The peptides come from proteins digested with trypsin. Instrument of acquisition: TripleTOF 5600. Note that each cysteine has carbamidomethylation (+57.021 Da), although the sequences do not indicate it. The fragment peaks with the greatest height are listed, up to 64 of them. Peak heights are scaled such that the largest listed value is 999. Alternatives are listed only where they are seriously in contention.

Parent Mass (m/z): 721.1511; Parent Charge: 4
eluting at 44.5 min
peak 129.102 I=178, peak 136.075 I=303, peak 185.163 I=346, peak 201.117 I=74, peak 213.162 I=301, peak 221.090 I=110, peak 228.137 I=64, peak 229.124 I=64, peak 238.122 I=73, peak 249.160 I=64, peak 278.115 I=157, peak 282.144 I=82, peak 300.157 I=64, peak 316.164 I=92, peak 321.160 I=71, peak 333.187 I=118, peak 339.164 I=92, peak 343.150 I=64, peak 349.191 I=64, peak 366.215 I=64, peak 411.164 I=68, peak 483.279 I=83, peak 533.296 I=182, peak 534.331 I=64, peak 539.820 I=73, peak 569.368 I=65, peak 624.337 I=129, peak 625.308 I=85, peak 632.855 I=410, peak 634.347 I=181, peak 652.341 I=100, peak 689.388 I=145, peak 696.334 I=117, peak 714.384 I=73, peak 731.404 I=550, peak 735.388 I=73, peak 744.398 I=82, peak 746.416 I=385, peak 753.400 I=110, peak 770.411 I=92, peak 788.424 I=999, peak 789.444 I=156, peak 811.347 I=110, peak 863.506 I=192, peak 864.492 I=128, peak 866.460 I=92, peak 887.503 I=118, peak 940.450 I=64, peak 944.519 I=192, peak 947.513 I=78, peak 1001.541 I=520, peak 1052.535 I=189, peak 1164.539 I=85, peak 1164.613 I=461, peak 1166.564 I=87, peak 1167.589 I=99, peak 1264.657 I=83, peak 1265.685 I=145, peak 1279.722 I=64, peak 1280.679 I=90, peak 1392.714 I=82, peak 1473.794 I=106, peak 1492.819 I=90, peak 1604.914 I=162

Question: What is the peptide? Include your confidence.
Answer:
1. VLLKDGTHTIADLNILYGGVGPTTVSAR (99%)

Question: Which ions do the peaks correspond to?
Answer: {"136.075": "immonium Y", "185.163": "a2", "213.162": "b2", "228.137": "int(LN)", "278.115": "int(YGG)", "300.157": "int(IAD)", "316.164": "y3-NH3", "333.187": "y3", "411.164": "int(DGTH)", "483.279": "b9²⁺", "533.296": "y5", "539.820": "b10²⁺", "569.368": "b5", "624.337": "b12-NH3²⁺", "632.855": "b12²⁺", "634.347": "y6", "689.388": "b13²⁺", "714.384": "y7-NH3", "731.404": "y7", "744.398": "y15-NH3²⁺", "746.416": "b14²⁺", "770.411": "y8-H2O", "788.424": "y8", "864.492": "b8", "887.503": "y9", "944.519": "y10", "947.513": "b9-H2O", "1001.541": "y11", "1164.613": "y12", "1473.794": "b14-H2O", "1604.914": "b15"}

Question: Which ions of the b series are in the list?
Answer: b2, b5, b8, b9, b10, b12, b13, b14 and b15.

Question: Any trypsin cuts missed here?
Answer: Yes; the enzyme missed 1, after K4.